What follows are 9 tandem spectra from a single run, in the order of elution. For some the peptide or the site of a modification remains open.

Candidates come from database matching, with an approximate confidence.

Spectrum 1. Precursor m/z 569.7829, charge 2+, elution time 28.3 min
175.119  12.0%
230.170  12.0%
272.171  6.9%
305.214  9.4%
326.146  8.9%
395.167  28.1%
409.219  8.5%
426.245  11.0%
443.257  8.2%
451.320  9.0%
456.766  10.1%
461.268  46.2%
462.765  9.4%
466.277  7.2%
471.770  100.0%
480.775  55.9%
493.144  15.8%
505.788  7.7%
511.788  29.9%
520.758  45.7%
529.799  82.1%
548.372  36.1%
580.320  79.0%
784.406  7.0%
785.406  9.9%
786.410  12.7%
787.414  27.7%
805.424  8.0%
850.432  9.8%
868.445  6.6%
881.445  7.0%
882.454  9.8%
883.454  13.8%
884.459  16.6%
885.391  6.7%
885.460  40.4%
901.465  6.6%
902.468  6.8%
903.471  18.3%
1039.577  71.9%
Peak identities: y1 (175.12), y2 (272.17), intact tag (305.21), y4-NH3 (409.22), y4 (426.25), b2-H3PO4 (461.27), y6 (580.32)
Possible identities: {"[TMTpro]-SS[Phospho]PGPGPR": 0.85, "[TMTpro]-S[Phospho]SPGPGPR": 0.15}
The doubt is over which residue is modified.
Chemical formula: C39[13C]7H77N12[15N]2O17P
Explained intensity: 19%
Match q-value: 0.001
Stretches of unproven order: S1-S2, P3-G4, P5-G6

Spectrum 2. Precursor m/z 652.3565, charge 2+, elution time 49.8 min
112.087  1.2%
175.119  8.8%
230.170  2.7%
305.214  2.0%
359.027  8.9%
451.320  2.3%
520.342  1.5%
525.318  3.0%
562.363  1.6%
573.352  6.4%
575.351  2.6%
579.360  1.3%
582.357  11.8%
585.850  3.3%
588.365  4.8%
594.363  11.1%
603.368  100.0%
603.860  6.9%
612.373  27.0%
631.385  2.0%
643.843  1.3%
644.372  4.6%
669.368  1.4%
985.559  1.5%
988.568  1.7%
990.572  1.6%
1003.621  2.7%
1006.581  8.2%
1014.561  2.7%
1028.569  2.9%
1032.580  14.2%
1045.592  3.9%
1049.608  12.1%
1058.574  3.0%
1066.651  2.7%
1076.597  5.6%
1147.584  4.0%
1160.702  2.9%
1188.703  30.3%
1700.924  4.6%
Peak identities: immonium R-NH3 (112.09), y1 (175.12), intact tag (305.21), b2 (562.36), y5 (575.35), precursor-H3PO4 2+ (603.37), b3-H3PO4 (631.39), precursor-NH3 2+ (643.84), y6-H3PO4 (644.37)
Possible identities: {"[TMTpro]-TRS[Phospho]LSSLR": 0.85}
Chemical formula: C45[13C]7H96N15[15N]2O19P
Explained intensity: 39%
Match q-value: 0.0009
Stretches of unproven order: T1-R2, L4-L7

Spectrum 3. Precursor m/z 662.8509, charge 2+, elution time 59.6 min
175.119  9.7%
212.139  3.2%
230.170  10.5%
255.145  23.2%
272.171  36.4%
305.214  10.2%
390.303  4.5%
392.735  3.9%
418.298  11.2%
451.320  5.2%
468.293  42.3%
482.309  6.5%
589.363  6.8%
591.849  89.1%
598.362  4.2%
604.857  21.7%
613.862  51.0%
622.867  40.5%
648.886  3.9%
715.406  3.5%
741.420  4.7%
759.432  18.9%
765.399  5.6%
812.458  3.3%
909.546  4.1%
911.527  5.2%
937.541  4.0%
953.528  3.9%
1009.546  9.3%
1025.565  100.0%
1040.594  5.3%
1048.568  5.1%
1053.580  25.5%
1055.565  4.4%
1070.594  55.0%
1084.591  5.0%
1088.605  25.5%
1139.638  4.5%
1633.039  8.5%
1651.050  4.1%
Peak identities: y1 (175.12), y2-NH3 (255.15), y2 (272.17), intact tag (305.21), a1 (390.30), b1 (418.30), y4 (468.29), b3 (589.36), precursor-H3PO4 2+ (613.86), b5-H3PO4 (759.43)
Possible identities: {"[TMTpro]-LGNTS[Phospho]PVPR": 0.90, "[TMTpro]-LGNT[Phospho]SPVPR": 0.05}
The doubt is over which residue is modified.
Chemical formula: C48[13C]7H95N14[15N]2O19P
Explained intensity: 31%
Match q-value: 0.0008
Stretches of unproven order: G2-N3, T4-S5, P6-V7

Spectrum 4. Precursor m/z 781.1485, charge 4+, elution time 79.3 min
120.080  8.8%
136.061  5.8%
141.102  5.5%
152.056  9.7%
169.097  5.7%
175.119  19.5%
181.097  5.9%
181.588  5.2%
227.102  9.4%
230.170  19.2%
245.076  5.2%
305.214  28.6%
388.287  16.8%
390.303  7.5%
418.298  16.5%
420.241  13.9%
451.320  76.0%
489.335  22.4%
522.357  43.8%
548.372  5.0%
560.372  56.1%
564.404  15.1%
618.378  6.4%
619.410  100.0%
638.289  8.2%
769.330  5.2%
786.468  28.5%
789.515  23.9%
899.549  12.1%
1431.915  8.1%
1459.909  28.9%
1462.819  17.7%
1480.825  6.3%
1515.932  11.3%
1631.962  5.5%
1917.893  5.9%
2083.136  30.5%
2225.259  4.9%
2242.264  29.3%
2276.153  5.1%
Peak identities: internal AP-CO (141.10), internal AP (169.10), internal PE (227.10), internal ED (245.08), intact tag (305.21), a1 (390.30), b1 (418.30), y1 (451.32), b2 (489.34), y2 (522.36), b3 (560.37), y3 (619.41), b5 (786.47), b6 (899.55), a8 (1431.92), b8 (1459.91), b10 (1631.96), b16-H3PO4 (2276.15)
Possible identities: {"[TMTpro]-IAAPELQK[TMTpro]GDSDS[Phospho]EEDEPAK[TMTpro]": 0.55, "[TMTpro]-IAAPELQK[TMTpro]GDS[Phospho]DSEEDEPAK[TMTpro]": 0.45}
The doubt is over which residue is modified.

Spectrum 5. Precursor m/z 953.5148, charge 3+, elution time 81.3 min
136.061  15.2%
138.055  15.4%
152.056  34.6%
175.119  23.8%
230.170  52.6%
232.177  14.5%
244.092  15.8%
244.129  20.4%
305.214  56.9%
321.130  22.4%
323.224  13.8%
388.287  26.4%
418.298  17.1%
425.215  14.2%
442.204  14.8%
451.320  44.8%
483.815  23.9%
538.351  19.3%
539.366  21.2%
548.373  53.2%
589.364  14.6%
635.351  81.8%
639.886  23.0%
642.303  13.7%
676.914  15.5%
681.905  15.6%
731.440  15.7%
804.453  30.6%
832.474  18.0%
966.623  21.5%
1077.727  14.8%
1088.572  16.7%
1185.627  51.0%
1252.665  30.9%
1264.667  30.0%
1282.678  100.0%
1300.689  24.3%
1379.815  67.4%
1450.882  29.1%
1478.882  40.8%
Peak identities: y1 (175.12), intact tag (305.21), y3 (425.22), b3 2+ (483.82), b5 2+ (589.36), y5 (635.35), b6 2+ (639.89), y11 2+ (642.30), b3 (966.62), y10-H3PO4 (1088.57), y11-H3PO4 (1185.63), y12-H3PO4 (1282.68), b7 (1379.82), a8 (1450.88), b8 (1478.88)
Possible identities: {"[TMTpro]-TQK[TMTpro]PNTTVPPPLSSS[Phospho]PLYSR": 0.65, "[TMTpro]-TQK[TMTpro]PNTTVPPPLS[Phospho]SSPLYSR": 0.15, "[TMTpro]-TQK[TMTpro]PNTTVPPPLSS[Phospho]SPLYSR": 0.15}
The doubt is over which residue is modified.

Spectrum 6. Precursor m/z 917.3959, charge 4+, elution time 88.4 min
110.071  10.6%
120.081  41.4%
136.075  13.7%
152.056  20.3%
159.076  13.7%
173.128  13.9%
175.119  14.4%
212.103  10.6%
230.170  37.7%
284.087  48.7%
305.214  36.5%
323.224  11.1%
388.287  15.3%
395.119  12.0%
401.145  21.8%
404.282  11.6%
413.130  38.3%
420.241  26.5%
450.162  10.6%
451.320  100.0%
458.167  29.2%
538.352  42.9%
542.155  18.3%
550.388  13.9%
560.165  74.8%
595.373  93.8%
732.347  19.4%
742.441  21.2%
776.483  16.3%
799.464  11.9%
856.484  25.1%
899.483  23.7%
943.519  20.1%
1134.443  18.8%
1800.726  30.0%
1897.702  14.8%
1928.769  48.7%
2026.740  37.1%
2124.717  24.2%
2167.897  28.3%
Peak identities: immonium H (110.07), immonium F (120.08), internal AS (159.08), intact tag (305.21), b1 (420.24), y1 (451.32), y2 (538.35), y3 (595.37), b4-H3PO4 (732.35), y4 (742.44), y5 (799.46), y6 (856.48), y7 (943.52), b14-H3PO4 (1897.70), b15-H3PO4 (2026.74), b15 (2124.72)
Possible identities: {"[TMTpro]-DS[Phospho]QDTS[Phospho]AEQSDHDDEVASLASASGGFGSK[TMTpro]": 0.35, "[TMTpro]-DS[Phospho]QDT[Phospho]SAEQSDHDDEVASLASASGGFGSK[TMTpro]": 0.25, "[TMTpro]-DS[Phospho]QDTSAEQS[Phospho]DHDDEVASLASASGGFGSK[TMTpro]": 0.25}
The doubt is over which residue is modified.

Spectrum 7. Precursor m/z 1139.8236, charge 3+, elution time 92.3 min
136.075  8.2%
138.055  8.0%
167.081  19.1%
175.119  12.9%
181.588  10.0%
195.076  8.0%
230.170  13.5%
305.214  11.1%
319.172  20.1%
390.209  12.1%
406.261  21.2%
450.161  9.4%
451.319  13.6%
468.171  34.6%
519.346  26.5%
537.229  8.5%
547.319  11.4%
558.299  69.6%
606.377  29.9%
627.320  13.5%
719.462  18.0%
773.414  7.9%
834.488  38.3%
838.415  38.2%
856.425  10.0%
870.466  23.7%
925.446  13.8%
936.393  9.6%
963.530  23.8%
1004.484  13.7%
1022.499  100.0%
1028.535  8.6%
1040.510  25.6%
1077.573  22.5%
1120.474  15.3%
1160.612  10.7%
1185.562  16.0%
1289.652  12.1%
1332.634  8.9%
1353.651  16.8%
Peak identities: immonium Y (136.08), y1 (175.12), intact tag (305.21), y3 (319.17), y4 (390.21), b1 (406.26), b2 (519.35), y6 (558.30), b3 (606.38), y7-H3PO4 (627.32), b4 (719.46), b5 (834.49), y9-H3PO4 (838.42), y10-H3PO4 (925.45), y9 (936.39), b6 (963.53), y11-H3PO4 (1022.50), b7 (1077.57), y11 (1120.47), b8-CH4SO (1160.61), y12-H3PO4 (1185.56), b9-CH4SO (1289.65), y13-H3PO4 (1332.63), b9 (1353.65)
Possible identities: {"[TMTpro]-TISIDENM[Oxidation]EPS[Phospho]PTGDFYPSPNS[Phospho]PAAGSR": 0.90, "[TMTpro]-TISIDENM[Oxidation]EPSPT[Phospho]GDFYPSPNS[Phospho]PAAGSR": 0.10}
The doubt is over which residue is modified.
Chemical formula: C133[13C]7H216N34[15N]2O57P2S
Explained intensity: 72%
Stretches of unproven order: M8-E9, P10-Y17, P18-S19, P20-S22, P23-A24, G26-S27

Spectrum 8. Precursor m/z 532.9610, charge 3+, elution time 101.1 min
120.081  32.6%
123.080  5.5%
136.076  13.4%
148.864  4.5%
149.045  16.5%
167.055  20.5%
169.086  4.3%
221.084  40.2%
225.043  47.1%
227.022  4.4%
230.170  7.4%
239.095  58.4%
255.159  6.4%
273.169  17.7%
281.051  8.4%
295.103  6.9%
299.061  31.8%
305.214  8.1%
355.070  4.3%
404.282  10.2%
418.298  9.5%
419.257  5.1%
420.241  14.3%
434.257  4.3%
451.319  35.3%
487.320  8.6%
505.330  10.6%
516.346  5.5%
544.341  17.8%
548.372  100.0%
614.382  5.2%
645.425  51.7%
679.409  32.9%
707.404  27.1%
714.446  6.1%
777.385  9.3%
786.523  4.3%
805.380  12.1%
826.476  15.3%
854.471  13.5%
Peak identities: immonium F (120.08), immonium Y (136.08), intact tag (305.21), b1 (418.30), y1 (451.32), b2-H3PO4 (487.32), b3-H3PO4 (544.34), y2 (548.37), y3 (645.43), b4-H3PO4 (707.40), a4 (777.39), b4 (805.38), b5-H3PO4 (854.47)
Possible identities: {"[TMTpro]-LS[Phospho]GYFPPK[TMTpro]": 0.99}
Chemical formula: C61[13C]14H116N11[15N]4O20P
Explained intensity: 46%
Stretches of unproven order: S2-Y4

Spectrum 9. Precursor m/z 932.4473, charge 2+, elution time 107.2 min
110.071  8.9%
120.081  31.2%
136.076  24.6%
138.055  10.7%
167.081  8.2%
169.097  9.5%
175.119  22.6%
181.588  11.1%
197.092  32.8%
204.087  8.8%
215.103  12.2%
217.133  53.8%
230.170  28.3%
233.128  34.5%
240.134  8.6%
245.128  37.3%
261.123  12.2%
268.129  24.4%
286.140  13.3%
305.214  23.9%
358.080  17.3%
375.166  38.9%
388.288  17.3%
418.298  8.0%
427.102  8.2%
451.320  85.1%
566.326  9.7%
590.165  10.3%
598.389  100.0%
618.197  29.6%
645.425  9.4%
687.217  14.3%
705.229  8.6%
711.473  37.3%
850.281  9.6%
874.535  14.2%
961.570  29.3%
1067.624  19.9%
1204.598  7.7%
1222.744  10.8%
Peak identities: immonium F (120.08), immonium Y (136.08), internal AP (169.10), b2-H2O (197.09), b2 (215.10), internal PY-CO (233.13), internal PY (261.12), b3-H2O (268.13), b3 (286.14), intact tag (305.21), internal NY[Phospho] (358.08), internal PYN (375.17), y1 (451.32), y2 (598.39), internal PYNY[Phospho] (618.20), internal PYNY[Phospho]S (705.23), y3 (711.47), y4 (874.54), y5 (961.57), y6 (1204.60)
Possible identities: {"[Acetyl]-ATAPYNY[Phospho]SYIFK[TMTpro]": 0.95}
Chemical formula: C80[13C]7H124N15[15N]2O26P
Explained intensity: 65%
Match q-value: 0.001
Stretches of unproven order: A1-T2, P4-N6

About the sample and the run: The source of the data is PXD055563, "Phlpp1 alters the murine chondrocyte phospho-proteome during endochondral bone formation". The sample was taken from Mus musculus. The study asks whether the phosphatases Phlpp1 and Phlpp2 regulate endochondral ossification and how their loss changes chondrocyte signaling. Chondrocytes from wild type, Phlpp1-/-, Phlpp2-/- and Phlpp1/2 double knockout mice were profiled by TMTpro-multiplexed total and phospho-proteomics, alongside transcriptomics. Conditions of this sample: material: chondrocytes; extract: phosphopeptide enriched (Fe-NTA); fraction: 09. The digest was prepared with trypsin. Measurements were performed with Orbitrap Fusion Lumos as the instrument.